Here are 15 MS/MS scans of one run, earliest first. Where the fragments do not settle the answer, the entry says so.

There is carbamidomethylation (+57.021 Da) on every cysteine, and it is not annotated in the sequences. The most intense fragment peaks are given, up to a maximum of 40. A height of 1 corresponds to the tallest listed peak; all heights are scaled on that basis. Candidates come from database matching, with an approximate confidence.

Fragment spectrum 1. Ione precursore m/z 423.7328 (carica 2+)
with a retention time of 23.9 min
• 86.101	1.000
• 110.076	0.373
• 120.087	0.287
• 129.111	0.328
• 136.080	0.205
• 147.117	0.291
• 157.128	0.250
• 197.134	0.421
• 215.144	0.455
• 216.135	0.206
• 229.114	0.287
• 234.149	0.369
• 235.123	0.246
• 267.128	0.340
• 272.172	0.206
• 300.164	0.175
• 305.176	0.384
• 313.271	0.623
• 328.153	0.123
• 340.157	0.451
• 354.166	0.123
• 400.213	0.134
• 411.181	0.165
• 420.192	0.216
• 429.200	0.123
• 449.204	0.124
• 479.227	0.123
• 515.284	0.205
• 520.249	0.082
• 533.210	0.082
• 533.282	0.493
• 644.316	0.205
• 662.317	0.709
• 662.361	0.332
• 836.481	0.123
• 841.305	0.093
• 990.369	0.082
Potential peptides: no confident match
Neutral mass: 845.451 Da

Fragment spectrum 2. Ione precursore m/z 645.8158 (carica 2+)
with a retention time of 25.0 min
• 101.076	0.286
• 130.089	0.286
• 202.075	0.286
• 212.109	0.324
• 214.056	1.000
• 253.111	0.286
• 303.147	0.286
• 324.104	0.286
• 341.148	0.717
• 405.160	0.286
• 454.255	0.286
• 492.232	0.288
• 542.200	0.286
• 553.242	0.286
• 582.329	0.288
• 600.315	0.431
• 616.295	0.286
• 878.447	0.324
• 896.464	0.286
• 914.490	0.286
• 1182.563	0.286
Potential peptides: unidentified
Neutral mass: 1289.617 Da

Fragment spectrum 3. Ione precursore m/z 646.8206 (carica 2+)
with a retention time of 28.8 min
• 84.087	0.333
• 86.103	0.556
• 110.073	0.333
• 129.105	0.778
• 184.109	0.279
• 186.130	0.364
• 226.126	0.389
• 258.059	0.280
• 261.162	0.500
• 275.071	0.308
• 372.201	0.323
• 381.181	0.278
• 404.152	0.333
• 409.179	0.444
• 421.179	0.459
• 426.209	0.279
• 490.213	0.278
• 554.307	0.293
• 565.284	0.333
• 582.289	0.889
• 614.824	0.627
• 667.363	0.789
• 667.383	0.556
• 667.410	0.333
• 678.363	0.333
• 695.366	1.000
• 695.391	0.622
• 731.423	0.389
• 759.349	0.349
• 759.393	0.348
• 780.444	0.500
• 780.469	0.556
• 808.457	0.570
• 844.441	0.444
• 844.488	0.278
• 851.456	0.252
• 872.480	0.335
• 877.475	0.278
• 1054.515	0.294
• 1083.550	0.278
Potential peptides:
  RGM[+15.9949]EVGLICNK | 90%
Mods: oxidation on M3 | Precursor error: -8.5 ppm | Intensity explained: 16% | Bonds covered: 3 of 10 | Neutral mass: 1291.627 Da
Ion assignments: 614.824 precursor-CH4SO 2+, 421.179 y_3, 759.393 b_7, 872.480 b_8, 404.152 y_3-NH3, 426.209 b_4-CH4SO, 490.213 b_4

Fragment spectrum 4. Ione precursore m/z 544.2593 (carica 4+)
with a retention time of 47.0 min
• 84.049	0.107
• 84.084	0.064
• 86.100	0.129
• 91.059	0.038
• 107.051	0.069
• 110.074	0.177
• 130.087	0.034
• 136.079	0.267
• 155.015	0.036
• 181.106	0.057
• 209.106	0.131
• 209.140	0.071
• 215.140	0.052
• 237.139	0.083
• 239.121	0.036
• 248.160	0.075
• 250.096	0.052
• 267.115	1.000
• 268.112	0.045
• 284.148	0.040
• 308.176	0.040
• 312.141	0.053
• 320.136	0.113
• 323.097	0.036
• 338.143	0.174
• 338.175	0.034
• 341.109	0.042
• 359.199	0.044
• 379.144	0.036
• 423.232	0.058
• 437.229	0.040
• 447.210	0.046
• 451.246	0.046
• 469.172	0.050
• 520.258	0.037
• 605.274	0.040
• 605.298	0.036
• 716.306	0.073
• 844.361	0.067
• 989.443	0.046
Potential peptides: unknown
Neutral mass: 2173.008 Da

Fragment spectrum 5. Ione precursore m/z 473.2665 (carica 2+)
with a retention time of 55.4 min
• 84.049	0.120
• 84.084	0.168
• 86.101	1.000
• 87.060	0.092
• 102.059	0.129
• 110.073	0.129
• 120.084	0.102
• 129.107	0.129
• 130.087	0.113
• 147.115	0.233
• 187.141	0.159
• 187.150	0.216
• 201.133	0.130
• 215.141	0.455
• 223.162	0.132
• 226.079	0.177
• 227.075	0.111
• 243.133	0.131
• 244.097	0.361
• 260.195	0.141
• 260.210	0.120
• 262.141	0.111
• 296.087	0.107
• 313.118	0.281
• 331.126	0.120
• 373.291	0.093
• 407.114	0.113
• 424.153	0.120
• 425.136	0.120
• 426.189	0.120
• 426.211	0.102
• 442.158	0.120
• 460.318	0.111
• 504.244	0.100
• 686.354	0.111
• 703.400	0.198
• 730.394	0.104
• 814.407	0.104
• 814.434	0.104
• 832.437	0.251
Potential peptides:
  LENESLLK | 80%
Neutral mass: 944.518 Da
Ion assignments: 215.141 a_2, 832.437 y_7, 147.115 y_1, 703.400 y_6, 260.195 y_2, 243.133 b_2, 331.126 NES internal, 130.087 y_1-NH3, 460.318 y_4, 814.434 y_7-H2O

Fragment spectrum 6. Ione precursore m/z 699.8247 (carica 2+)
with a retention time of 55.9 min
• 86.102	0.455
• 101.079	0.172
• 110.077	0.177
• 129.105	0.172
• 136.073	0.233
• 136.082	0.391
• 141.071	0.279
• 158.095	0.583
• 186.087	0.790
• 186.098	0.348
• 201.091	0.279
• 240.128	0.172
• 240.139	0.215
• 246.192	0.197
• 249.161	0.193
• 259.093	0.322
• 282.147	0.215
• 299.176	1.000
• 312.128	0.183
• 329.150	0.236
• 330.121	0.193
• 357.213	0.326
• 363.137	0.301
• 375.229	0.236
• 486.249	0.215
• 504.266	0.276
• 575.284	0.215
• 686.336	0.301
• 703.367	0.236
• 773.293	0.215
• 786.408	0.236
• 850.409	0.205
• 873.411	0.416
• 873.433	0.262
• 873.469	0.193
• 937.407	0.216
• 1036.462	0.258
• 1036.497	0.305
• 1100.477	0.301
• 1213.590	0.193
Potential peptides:
  NALYSM[+15.9949]QAEEVK | 99%
Mods: oxidation on M6 | Precursor error: -10.6 ppm | Intensity explained: 59% | Bonds covered: 6 of 11 | Neutral mass: 1397.635 Da
Ion assignments: 299.176 b_3, 186.087 b_2, 158.095 a_2, 357.213 y_3-H2O, 259.093 EE internal, 1036.497 y_9-CH4SO, 363.137 SM[+15.9949]Q internal, 686.336 y_6-NH3, 1100.477 y_9, 201.091 AE internal, 504.266 y_4, 329.150 QAE internal, 375.229 y_3, 703.367 y_6, 786.408 y_7-CH4SO, 136.073 imm(Y), 282.147 b_3-NH3, 486.249 y_4-H2O, 850.409 y_7, 1213.590 y_10, 129.105 y_1-H2O

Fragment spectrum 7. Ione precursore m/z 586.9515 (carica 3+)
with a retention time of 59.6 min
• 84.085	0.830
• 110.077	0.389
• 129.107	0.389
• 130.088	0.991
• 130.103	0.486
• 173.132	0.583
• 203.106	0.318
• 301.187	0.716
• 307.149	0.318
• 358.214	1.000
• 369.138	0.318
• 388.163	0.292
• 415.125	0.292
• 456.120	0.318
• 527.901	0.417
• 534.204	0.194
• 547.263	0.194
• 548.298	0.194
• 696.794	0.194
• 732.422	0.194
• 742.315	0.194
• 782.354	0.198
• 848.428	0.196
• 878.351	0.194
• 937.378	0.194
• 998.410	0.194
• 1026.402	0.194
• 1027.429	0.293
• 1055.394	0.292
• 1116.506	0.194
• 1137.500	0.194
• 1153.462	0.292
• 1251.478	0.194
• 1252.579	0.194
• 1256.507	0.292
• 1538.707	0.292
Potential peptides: unknown
Neutral mass: 1757.833 Da

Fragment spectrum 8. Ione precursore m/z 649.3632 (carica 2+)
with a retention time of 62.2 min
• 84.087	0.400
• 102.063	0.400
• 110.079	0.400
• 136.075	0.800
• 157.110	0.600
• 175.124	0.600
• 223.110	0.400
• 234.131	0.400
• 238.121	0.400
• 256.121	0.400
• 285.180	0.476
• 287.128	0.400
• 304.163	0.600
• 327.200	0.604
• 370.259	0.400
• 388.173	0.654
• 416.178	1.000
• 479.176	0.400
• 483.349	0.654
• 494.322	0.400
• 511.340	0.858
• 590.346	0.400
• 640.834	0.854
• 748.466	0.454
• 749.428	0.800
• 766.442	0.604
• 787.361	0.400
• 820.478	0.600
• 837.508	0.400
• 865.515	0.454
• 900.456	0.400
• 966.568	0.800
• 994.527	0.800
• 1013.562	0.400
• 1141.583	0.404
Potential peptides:
  RQILPASVEER | 99%
Mods: none | Precursor error: -2.4 ppm | Intensity explained: 30% | Bonds covered: 5 of 10 | Neutral mass: 1296.712 Da
Ion assignments: 416.178 y_3-NH3, 511.340 b_4, 749.428 b_7-NH3, 766.442 b_7, 157.110 y_1-H2O, 304.163 y_2, 865.515 b_8, 370.259 a_3, 1013.562 y_9

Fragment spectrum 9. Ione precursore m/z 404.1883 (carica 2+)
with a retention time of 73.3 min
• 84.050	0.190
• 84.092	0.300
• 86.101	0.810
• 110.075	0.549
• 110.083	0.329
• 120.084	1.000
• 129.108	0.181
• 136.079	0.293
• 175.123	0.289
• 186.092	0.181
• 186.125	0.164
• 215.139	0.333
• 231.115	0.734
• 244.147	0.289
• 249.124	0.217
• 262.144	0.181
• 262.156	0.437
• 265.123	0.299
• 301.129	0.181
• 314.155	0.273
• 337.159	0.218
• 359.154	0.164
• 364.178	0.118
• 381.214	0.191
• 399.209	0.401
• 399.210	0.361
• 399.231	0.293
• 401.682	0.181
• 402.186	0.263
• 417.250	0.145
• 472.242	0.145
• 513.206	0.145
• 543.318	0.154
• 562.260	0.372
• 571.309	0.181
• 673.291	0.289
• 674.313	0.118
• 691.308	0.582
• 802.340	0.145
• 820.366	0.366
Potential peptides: unidentified
Neutral mass: 806.362 Da

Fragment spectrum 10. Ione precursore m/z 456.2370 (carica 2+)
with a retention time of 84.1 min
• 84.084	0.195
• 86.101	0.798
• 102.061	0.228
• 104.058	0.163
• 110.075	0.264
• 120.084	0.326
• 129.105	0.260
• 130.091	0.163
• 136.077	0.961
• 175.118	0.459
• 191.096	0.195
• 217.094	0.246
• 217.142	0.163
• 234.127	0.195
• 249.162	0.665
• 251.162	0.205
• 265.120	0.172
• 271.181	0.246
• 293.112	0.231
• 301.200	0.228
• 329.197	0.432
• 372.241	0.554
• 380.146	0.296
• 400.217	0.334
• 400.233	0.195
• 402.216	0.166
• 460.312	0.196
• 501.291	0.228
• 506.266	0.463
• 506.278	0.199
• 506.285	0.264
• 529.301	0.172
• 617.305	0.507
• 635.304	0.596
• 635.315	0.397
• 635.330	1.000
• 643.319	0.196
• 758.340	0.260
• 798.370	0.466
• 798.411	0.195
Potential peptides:
  LYESMIR | 85%
Mods: none | Precursor error: +1.3 ppm | Intensity explained: 32% | Bonds covered: 4 of 6 | Neutral mass: 910.459 Da
Ion assignments: 136.077 imm(Y), 249.162 a_2, 617.305 y_5-H2O, 798.370 y_6, 175.118 y_1, 635.315 y_5, 380.146 YES internal, 271.181 y_2-NH3, 506.278 y_4, 402.216 y_3-NH3

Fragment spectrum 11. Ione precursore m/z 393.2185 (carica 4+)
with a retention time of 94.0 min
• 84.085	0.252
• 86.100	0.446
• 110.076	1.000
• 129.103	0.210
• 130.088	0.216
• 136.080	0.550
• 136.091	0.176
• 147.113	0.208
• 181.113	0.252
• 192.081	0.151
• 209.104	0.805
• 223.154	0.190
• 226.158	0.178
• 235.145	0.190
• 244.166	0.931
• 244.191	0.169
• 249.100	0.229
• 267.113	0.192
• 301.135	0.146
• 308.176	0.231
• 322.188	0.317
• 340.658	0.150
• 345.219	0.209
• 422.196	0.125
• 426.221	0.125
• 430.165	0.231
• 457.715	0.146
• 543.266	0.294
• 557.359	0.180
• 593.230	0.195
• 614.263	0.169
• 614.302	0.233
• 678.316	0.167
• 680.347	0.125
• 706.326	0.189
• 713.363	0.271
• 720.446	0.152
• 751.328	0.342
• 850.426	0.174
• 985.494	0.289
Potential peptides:
  VAHIYEHYVLTPK | 99%
Mods: none | Precursor error: +6.2 ppm | Intensity explained: 29% | Bonds covered: 7 of 12 | Neutral mass: 1568.845 Da
Ion assignments: 244.166 y_2, 322.188 AHI internal, 713.363 b_6, 308.176 b_3, 130.088 y_1-NH3, 129.103 y_1-H2O, 345.219 y_3, 147.113 y_1, 557.359 y_5, 226.158 y_2-H2O, 850.426 b_7

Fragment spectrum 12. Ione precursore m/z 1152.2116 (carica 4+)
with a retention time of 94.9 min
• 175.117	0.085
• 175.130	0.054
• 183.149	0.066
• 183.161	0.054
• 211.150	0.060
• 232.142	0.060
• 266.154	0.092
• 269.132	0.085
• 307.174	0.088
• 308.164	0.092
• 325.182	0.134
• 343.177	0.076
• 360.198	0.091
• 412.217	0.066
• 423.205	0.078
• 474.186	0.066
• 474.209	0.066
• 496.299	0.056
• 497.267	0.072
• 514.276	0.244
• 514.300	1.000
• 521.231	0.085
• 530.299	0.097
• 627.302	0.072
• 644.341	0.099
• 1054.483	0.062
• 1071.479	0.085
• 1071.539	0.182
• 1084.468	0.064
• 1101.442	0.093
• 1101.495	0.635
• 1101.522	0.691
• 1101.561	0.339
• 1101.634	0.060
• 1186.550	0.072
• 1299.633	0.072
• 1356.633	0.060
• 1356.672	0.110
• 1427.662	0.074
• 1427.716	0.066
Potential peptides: no peptide assigned
Neutral mass: 4604.817 Da

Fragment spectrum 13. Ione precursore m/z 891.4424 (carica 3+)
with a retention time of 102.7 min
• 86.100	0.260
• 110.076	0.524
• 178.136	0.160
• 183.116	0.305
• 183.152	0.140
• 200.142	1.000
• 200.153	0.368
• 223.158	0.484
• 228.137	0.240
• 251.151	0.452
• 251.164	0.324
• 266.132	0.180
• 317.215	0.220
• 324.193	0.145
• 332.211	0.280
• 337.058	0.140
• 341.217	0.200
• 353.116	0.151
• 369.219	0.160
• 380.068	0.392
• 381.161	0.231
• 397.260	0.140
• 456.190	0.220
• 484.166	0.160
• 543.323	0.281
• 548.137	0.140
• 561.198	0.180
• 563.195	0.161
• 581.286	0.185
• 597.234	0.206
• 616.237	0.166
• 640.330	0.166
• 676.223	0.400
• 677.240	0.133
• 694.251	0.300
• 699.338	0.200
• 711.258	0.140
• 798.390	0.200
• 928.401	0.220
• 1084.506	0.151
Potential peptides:
  HLVEYGVHQDVTPIATNTDGQHLK | 60%
Neutral mass: 2671.305 Da
Ion assignments: 223.158 a_2, 251.151 b_2, 332.211 b_3-H2O, 699.338 b_6, 397.260 y_3

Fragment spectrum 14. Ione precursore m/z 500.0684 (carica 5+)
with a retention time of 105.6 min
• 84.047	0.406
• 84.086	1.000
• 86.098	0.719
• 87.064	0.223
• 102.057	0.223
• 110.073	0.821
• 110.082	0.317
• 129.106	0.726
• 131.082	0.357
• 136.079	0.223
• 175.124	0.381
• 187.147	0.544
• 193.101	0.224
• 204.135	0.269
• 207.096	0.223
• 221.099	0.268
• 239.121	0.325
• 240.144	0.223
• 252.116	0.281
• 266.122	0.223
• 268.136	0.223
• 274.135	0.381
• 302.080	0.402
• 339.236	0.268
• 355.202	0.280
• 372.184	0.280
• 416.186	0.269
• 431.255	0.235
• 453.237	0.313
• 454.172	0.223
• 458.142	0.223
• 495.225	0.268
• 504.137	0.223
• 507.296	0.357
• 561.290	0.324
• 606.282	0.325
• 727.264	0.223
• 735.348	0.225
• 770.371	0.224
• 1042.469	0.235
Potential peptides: no peptide assigned
Neutral mass: 2495.306 Da

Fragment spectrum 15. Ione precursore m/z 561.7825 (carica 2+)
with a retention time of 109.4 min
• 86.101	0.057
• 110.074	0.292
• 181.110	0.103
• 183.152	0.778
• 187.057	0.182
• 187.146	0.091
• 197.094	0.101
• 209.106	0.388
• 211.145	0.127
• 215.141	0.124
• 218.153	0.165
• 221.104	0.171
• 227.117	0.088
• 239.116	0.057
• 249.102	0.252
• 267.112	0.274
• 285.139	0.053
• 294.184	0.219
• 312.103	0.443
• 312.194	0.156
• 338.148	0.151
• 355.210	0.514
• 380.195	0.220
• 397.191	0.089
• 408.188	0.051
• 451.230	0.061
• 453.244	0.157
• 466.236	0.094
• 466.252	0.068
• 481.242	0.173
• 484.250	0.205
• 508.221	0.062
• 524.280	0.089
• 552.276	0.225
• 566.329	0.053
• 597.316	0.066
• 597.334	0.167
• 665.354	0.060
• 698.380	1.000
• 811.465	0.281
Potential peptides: no confident match
Neutral mass: 1121.550 Da

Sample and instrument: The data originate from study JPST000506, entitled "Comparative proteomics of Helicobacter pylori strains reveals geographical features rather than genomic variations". Sample conditions: organism: Helicobacter pylori. The protein sample was treated with trypsin for digestion.